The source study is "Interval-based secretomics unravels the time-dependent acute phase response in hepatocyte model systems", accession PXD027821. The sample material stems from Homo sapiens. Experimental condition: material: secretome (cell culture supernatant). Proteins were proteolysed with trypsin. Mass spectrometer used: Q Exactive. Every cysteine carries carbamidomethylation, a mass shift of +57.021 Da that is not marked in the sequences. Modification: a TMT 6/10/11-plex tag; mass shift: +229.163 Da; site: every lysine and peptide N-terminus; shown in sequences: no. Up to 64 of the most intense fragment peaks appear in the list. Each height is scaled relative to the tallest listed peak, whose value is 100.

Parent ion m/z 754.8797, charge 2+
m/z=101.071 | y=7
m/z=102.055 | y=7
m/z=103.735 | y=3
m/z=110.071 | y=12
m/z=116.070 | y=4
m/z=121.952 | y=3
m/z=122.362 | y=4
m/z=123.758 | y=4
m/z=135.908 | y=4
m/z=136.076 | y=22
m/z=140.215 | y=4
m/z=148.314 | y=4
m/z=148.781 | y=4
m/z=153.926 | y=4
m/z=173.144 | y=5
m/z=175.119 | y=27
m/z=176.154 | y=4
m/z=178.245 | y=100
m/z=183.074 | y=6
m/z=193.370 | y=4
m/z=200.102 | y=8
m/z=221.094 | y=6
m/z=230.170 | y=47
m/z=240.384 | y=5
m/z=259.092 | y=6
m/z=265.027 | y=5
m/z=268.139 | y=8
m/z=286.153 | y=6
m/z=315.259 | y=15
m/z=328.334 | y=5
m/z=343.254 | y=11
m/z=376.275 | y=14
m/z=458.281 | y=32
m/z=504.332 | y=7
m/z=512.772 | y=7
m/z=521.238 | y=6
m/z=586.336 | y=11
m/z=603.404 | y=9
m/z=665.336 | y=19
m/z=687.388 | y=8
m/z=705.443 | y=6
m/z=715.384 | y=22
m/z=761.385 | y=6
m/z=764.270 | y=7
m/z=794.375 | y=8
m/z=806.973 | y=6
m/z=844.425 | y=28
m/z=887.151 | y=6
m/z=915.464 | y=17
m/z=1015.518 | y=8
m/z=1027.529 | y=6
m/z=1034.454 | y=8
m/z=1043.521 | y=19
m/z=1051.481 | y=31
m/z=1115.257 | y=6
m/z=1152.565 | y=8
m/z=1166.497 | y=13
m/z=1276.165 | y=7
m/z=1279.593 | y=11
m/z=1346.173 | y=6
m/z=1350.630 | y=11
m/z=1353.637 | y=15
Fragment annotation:
  175.119 y1 +R
  665.336 y5
  794.375 y6 +E
  1051.481 y8 +QE
  1166.497 y9 +D
  343.254 b1 +L
  458.281 b2 +D
  586.336 b3 +Q
  715.384 b4 +E
  844.425 b5 +E
  915.464 b6 +A
  1043.521 b7 +Q
  286.153 y2-NH3
  1034.454 y8-NH3
  315.259 a1
  687.388 a4
  101.071 imm(Q)
  102.055 imm(E)
  136.076 imm(Y)
  230.170 intact tag
Best candidate: LDQEEAQYQR - 0.99
Mods: only the fixed ones; Bond coverage: 8 of 9; Source protein: Beclin-1 (BECN1, Q14457); Protein positions: 222-231; Precursor neutral mass: 1507.745 Da